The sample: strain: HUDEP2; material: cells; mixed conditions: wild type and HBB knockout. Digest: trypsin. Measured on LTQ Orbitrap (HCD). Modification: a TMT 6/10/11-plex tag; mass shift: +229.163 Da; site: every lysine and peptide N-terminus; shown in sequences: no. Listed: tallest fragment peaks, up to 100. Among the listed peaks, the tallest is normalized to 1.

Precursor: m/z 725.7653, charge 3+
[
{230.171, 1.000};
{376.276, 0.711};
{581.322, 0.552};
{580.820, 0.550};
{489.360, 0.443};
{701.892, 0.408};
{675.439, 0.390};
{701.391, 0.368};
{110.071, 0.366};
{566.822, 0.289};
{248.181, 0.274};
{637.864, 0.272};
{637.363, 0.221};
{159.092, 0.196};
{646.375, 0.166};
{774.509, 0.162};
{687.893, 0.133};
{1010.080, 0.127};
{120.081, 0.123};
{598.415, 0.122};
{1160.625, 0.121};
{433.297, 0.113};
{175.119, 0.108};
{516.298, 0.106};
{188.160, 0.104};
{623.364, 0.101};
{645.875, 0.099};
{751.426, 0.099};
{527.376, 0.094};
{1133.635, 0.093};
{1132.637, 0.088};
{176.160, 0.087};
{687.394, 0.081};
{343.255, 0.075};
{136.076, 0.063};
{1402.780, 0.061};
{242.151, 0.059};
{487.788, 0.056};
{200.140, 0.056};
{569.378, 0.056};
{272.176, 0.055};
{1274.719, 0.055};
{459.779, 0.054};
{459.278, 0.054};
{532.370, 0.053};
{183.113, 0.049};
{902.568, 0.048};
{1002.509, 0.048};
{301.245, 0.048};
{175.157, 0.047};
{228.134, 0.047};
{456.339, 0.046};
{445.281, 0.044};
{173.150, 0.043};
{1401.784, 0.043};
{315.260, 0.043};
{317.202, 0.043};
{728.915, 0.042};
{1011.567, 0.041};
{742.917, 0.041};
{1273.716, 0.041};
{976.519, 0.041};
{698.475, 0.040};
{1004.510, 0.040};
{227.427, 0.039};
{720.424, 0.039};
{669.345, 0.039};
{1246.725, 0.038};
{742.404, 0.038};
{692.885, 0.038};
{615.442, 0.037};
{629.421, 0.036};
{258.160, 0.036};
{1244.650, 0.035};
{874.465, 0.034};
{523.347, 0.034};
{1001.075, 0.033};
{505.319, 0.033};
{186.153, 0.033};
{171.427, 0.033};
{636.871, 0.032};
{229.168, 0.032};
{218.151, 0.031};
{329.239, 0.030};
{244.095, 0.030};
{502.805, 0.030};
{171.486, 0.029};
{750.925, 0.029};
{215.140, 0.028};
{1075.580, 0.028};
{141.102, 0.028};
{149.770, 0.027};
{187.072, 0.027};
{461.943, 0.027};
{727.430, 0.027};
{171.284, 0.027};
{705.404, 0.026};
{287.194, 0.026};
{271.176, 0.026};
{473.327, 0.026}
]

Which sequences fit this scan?
SKGGEGGELQVWIK [high]

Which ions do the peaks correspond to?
{"immonium W": 159.09, "whole tag": 230.17, "int GGE": 244.10, "b1": 317.20, "y1": 376.28, "b5²⁺": 459.28, "b5²⁺ 13C": 459.78, "b6²⁺": 487.79, "y2": 489.36, "b7²⁺": 516.30, "b8²⁺": 580.82, "b8²⁺ 13C": 581.32, "b9²⁺": 637.36, "b9²⁺ 13C": 637.86, "y3": 675.44, "b10²⁺": 701.39, "b10²⁺ 13C": 701.89, "b11²⁺": 750.93, "y4": 774.51, "y5": 902.57, "a8": 1132.64, "a8 13C": 1133.64, "b8": 1160.63, "b9": 1273.72, "b9 13C": 1274.72, "b10": 1401.78, "b10 13C": 1402.78}

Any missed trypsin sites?
1 missed: after K2.